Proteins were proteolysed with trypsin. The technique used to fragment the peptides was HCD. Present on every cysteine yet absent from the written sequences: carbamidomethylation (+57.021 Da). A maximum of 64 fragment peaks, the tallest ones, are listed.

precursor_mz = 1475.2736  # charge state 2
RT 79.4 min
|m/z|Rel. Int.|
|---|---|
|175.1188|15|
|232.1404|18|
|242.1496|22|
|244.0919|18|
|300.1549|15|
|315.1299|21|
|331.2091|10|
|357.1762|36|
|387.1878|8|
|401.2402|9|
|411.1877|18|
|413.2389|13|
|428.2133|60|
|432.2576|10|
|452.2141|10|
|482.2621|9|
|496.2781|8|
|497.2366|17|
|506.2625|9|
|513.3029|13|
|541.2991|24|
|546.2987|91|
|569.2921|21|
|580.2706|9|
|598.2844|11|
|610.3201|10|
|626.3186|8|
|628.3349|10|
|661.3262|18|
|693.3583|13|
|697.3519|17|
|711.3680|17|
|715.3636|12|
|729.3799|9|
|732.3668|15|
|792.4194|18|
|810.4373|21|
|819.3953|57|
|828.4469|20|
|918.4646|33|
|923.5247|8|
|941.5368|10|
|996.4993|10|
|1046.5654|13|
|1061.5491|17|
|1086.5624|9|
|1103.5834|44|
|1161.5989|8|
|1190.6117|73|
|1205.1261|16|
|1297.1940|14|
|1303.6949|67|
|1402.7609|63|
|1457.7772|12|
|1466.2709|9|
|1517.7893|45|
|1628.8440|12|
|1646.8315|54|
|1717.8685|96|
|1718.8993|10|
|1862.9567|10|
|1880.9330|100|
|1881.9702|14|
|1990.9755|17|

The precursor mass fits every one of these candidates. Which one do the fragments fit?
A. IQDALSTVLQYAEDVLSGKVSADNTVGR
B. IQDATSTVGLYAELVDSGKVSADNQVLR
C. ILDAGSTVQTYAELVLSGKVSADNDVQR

It's A: IQDALSTVLQYAEDVLSGKVSADNTVGR.

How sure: 90%
Labelled peaks: y1 = 175.1188, y2 = 232.1404, b2 = 242.1496, int(QD) = 244.0919, int(DAL) = 300.1549, int(QDA) = 315.1299, y3 = 331.2091, b3 = 357.1762, int(DALS) = 387.1878, int(LSTV) = 401.2402, b4-NH3 = 411.1877, b4 = 428.2133, y4 = 432.2576, a5 = 513.3029, b5 = 541.2991, y5 = 546.2987, b6-H2O = 610.3201, b6 = 628.3349, y6 = 661.3262, b7-H2O = 711.3680, b7 = 729.3799, y7 = 732.3668, b8-H2O = 810.4373, y8 = 819.3953, b8 = 828.4469, y9 = 918.4646, b9-H2O = 923.5247, b9 = 941.5368, y19-NH3++ = 996.4993, y10 = 1046.5654, y20++ = 1061.5491, y11-NH3 = 1086.5624, y11 = 1103.5834, y22++ = 1161.5989, y12 = 1190.6117, y23++ = 1205.1261, y25++ = 1297.1940, b12 = 1303.6949, y14 = 1402.7609, precursor-H2O++ = 1466.2709, y15 = 1517.7893, b15 = 1646.8315, y17 = 1717.8685, y18 = 1880.9330, y19-H2O = 1990.9755